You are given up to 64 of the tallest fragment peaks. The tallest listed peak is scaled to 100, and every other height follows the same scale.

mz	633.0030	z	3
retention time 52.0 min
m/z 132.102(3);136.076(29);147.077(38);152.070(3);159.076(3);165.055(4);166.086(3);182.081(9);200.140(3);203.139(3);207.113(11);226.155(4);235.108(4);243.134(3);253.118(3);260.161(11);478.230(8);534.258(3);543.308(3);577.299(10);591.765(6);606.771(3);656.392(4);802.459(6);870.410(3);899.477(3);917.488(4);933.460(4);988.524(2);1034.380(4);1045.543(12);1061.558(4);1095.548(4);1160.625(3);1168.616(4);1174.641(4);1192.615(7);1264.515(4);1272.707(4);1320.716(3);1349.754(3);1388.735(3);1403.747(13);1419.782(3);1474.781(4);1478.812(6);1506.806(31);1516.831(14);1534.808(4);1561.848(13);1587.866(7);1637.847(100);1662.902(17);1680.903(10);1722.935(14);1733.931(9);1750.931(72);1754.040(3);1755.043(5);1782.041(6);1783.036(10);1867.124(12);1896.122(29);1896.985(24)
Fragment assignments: y1 147.077, y2 260.161, y7 802.459, y8 917.488, y9 988.524, y10 1045.543, y11 1192.615, y12 1320.716, y13 1419.782, y14 1534.808, y15 1662.902, y16 1733.931, b2 235.108, b4 478.230, b5 577.299, b10 1095.548, b14 1506.806, b15 1637.847, b16 1750.931, y2-NH3 243.134, y8-H2O 899.477, a2 207.113, a14 1478.812, a16 1722.935, internal AK 200.140, Imm-Y 136.076
Candidates, best first:
  YAKDVKFGADARALMLQ	0.99
PTMs: none | Precursor mass error: -2.9 ppm | Backbone bonds with an ion: 13 of 16 | Residues the ladder does not order: A11-L14

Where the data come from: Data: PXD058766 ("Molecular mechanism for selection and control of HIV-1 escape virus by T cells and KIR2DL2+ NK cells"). The study covers Homo sapiens and Human immunodeficiency virus 1. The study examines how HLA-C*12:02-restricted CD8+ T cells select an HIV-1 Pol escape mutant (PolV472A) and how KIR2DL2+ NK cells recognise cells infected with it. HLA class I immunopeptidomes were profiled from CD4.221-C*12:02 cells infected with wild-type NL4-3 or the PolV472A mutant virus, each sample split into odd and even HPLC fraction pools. Sample conditions: strain: CD4.221-C*12:02; material: B lymphoblastoid cells; treatment: HIV-1 NL4-3 PolV472A infection; genotype: virus Pol V472A mutant; time: 3 days post infection; extract: HLA class I peptides (W6/32 immunoprecipitation); fraction: even fraction pool. These are peptides measured without any protease digest. Source instrument: Q Exactive HF.